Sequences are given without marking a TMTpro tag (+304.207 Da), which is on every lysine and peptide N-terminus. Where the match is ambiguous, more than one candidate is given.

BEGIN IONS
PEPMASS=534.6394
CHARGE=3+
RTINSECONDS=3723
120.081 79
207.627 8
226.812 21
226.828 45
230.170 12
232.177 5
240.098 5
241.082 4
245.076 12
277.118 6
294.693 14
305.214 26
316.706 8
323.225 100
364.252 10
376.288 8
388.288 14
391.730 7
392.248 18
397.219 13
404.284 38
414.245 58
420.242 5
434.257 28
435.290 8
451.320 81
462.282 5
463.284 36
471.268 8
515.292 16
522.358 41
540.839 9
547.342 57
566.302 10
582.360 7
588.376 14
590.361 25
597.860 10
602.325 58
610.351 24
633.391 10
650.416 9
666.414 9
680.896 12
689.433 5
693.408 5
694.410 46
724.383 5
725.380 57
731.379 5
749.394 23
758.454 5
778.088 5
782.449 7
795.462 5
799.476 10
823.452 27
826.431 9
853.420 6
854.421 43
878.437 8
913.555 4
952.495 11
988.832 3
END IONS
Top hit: ELFEEQAK
ID confidence: 99%
Molecular formula: C60[13C]14H118N12[15N]4O22 | Calculated mass: 1600.8958 Da | Error: +0.4 ppm | Matched intensity: 33% | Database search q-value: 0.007 | Observed mass: 1600.896 Da
Matched peaks:
| m/z | ion |
|---|---|
| 120.08 | imm. F |
| 305.21 | tag ion |
| 434.26 | b1 |
| 451.32 | y1 |
| 522.36 | y2 |
| 547.34 | b2 |
| 633.39 | y3-17 |
| 650.42 | y3 |
| 666.41 | a3 |
| 694.41 | b3 |
| 795.46 | a4 |
| 823.45 | b4 |
| 952.50 | b5 |

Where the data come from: Proteins were digested with trypsin. Instrument of acquisition: Orbitrap Fusion Lumos.